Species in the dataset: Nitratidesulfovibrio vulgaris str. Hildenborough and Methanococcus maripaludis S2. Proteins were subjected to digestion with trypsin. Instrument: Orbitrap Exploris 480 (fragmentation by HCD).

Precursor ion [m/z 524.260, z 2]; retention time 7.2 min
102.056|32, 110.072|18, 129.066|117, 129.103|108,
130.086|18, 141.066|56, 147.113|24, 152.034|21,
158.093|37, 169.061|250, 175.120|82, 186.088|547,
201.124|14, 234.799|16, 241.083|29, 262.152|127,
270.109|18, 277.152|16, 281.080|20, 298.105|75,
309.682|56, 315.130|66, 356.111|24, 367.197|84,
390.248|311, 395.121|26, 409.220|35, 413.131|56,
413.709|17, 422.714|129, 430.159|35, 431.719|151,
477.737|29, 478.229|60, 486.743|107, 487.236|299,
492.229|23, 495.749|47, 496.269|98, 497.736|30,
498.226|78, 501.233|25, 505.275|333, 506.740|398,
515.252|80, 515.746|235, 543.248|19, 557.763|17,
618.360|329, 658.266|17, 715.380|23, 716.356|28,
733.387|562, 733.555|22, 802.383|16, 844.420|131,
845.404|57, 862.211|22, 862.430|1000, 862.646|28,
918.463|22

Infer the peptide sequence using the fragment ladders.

The neutral mass of the precursor (m/z 524.260, 2+) is 1046.505 Da.

For the y series, read from the C-terminus and start from water plus a proton (19.018):
y1 175.120: +156.102 = R
y2 262.152: +87.032 = S
y3 390.248: +128.096 = K
y4 505.275: +115.027 = D
y5 618.360: +113.085 = L/I
y6 733.387: +115.027 = D
y7 862.430: +129.043 = E
Final y -> MH+: 185.08 = perhaps A + N, or G + Q (order unknown)

Here is the b series, read from the N-terminus and starting from a proton (1.007):
b2 186.088: +185.081 = perhaps A + N, or G + Q (order unknown)
b3 315.130: +129.042 = E
b4 430.159: +115.029 = D
b5 543.248: +113.089 = L/I
b6 658.266: +115.018 = D
What is left from the last b ion to MH+ less water: 371.24 = residues left unassigned

Combined: <185.081>EDLDKSR. These steps give only the mass of each gap. L = Leu or Ile.

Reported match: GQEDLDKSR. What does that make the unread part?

185.081: GQ, 185.080 by calculation
The peptide's calculated mass is 1046.499 Da.

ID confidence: confident
Peak annotations:
102.056	E immonium
158.093	a2+
169.061	b2-NH3+
175.120	y1+
186.088	b2+
262.152	y2+
298.105	b3-NH3+
309.682	y5++
315.130	b3+
367.197	y6++
390.248	y3+
413.131	b4-NH3+
422.714	y7-H2O++
430.159	b4+
431.719	y7++
486.743	y8-H2O++
487.236	y8-NH3++
495.749	y8++
505.275	y4+
515.252	p-H2O++
515.746	p-NH3++
543.248	b5+
618.360	y5+
658.266	b6+
715.380	y6-H2O+
716.356	y6-NH3+
733.387	y6+
844.420	y7-H2O+
845.404	y7-NH3+
862.430	y7+